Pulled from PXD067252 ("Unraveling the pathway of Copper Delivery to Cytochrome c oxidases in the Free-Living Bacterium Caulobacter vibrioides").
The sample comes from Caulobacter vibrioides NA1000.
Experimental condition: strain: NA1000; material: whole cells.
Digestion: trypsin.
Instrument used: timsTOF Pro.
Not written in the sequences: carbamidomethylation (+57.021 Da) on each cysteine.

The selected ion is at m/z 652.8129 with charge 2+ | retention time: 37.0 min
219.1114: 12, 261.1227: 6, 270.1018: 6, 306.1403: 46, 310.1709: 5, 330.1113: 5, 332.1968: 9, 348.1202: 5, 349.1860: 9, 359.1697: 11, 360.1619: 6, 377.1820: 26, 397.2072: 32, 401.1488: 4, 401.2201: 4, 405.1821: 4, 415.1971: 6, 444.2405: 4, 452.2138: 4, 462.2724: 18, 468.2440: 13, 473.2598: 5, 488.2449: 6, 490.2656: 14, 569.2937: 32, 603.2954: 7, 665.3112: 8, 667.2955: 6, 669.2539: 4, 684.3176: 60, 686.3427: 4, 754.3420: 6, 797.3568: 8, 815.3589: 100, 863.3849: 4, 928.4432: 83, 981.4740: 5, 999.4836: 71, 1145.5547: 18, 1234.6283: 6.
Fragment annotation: 219.11 [AF internal], 306.14 [b3+], 330.11 [MDT-H2O internal], 332.20 [FAL internal], 348.12 [MDT internal], 349.19 [a4+], 359.17 [b4-H2O+], 377.18 [b4+], 397.21 [y3+], 462.27 [a5+], 468.24 [y4+], 490.27 [b5+], 569.29 [y5+], 603.30 [b6-H2O+], 667.30 [y6-NH3+], 684.32 [y6+], 797.36 [y7-H2O+], 815.36 [y7+], 928.44 [y8+], 981.47 [y9-H2O+], 999.48 [y9+]
Assignment: SAFALMDTASYK
Assignment confidence: high
Modified residues: none; Molecular formula: C58H89N13O19S; Monoisotopic mass: 1303.6118 Da; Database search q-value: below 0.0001; Protein's organism: Caulobacter vibrioides; Neutral mass: 1303.611 Da; Order not shown by the fragments: S1-F3, S10-K12